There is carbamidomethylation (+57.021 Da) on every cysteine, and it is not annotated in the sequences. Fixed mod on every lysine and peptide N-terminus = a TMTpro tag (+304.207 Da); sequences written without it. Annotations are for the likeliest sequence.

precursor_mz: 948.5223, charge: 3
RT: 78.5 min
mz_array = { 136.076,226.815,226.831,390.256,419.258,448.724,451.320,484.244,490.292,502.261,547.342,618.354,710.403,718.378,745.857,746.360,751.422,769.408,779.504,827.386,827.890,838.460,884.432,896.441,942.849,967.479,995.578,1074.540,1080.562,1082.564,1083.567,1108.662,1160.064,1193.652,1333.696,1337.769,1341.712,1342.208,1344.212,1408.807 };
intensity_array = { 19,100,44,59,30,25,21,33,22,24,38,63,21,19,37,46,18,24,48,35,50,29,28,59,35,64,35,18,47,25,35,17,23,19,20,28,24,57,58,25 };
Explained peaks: 779.504 = y4, 390.256 = y4(2+), 995.578 = y6, 1108.662 = y7, 1337.769 = y9, 1408.807 = y10, 419.258 = b1, 490.292 = b2, 618.354 = b3, 896.441 = b5, 967.479 = b6, 1080.562 = b7, 1193.652 = b8, 942.849 = parent-17(3+), 136.076 = imm(Y)
Rank 1: NAQYDALLNQATQITDATKR - 0.99
Modifications: only the fixed ones
Molecular formula: C110[13C]14H205N31[15N]4O40
Theoretical neutral mass: 2842.5434 Da
Error: +0.6 ppm
Intensity explained: 40%
Backbone bonds with an ion: 12 of 19
Neutral mass: 2842.545 Da
Order taken from the database: Y4-D5, N9-Q10, T12-Q13, T15-D16, A17-R20

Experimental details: Proteolysis was carried out with trypsin. Instrument | Orbitrap Fusion Lumos.